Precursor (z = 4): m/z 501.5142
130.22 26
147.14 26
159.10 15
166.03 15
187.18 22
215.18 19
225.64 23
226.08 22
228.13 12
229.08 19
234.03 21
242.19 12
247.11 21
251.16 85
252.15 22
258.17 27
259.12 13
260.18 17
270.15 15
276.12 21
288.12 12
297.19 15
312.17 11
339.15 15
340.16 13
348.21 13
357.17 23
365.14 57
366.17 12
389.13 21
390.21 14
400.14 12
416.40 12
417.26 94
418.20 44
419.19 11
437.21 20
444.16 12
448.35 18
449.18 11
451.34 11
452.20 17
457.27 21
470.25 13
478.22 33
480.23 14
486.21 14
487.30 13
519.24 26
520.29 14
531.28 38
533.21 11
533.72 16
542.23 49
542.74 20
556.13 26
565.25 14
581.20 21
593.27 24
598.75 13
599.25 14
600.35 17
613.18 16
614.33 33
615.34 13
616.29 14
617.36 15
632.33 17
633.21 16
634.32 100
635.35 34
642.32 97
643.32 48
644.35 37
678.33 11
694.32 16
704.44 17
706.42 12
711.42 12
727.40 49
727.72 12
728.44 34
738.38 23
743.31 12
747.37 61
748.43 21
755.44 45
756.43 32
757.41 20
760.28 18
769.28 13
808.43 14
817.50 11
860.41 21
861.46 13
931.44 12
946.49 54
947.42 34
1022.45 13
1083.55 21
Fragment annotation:
147.14,y1
159.10,imm W
251.16,b2
258.17,y2-H2O
276.12,y2
297.19,b5++
365.14,b3
366.17,b3 iso1
478.22,b4
542.23,y8++
593.27,b5
598.75,y9++
632.33,y5
694.32,b6
946.49,y7
947.42,y7 iso1
1083.55,y8
Proposed peptide: LHNIDTLIHWQENIEK, probability 99%
Chemical formula: C90H139N25O27; Calculated mass: 2002.0272 Da; Matched intensity: 22%; Backbone bonds with an ion: 11 of 15; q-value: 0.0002; Source protein: Uncharacterized protein (Tery_1159, Q116Q4); Protein positions: 186-201; Organism: Trichodesmium erythraeum

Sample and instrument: Taxon: Trichodesmium erythraeum IMS101. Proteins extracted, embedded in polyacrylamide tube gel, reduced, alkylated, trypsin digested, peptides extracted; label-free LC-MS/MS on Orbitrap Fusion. The sample: strain: IMS101. The protease here was trypsin. Instrument of acquisition: Orbitrap Fusion. Expect fragment mass errors of up to 0.5 m/z.